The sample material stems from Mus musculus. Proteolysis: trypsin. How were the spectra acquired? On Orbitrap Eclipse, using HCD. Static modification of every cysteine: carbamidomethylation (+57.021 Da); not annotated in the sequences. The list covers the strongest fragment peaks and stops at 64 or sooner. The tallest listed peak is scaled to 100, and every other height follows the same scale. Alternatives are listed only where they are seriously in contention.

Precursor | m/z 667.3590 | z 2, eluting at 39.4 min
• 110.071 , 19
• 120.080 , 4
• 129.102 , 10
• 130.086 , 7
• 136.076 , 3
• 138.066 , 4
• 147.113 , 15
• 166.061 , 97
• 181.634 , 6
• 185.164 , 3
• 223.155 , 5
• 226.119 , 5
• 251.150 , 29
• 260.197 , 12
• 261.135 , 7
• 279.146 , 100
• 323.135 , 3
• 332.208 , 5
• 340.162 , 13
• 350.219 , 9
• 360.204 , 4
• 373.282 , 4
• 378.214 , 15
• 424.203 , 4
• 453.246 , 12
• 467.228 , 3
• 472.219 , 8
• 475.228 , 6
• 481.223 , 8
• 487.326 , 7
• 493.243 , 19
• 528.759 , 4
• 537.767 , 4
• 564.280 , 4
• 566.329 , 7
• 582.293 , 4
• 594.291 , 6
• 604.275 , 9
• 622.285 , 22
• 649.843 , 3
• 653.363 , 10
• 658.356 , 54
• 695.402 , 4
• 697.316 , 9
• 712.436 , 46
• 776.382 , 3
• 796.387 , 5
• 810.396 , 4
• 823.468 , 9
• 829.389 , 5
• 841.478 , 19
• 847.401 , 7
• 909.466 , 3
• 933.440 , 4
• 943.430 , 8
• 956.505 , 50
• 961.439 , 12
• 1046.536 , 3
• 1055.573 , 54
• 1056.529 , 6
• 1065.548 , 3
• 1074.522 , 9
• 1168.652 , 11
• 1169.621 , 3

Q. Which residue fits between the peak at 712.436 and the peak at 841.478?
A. The interval measures 129.042 and matches glutamate (E), residue mass 129.043.

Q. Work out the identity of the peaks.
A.
- 147.113: y1 +K
- 260.197: y2 +I
- 373.282: y3 +L
- 487.326: y4 +N
- 712.436: y6 +PQ
- 841.478: y7 +E
- 956.505: y8 +D
- 1055.573: y9 +V
- 1168.652: y10 +L
- 166.061: b1 +[+27.9949]-H
- 279.146: b2 +L
- 378.214: b3 +V
- 493.243: b4 +D
- 622.285: b5 +E
- 847.401: b7 +PQ
- 424.203: b7++
- 961.439: b8 +N
- 481.223: b8++
- 1074.522: b9 +L
- 537.767: b9++
- 129.102: y1-H2O
- 130.086: y1-NH3
- 823.468: y7-H2O
- 261.135: b2-H2O
- 360.204: b3-H2O
- 475.228: b4-H2O
- 604.275: b5-H2O
- 829.389: b7-H2O
- 943.430: b8-H2O
- 472.219: b8-H2O++
- 528.759: b9-H2O++
- 138.066: a1
- 251.150: a2
- 350.219: a3
- 594.291: a5
- 933.440: a8
- 658.356: p-H2O++
- 226.119: internal PQ
- 340.162: internal PQN
- 453.246: internal PQNL
- 566.329: internal PQNLI
- 110.071: H immonium

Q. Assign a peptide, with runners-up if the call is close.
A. [+27.9949]-HLVDEPQNLIK, 0.85

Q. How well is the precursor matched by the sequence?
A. The computed m/z is 667.3592; the error is therefore -0.2 ppm.

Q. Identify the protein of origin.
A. Albumin (ALB, P02769, Bos taurus), residues 402 to 412.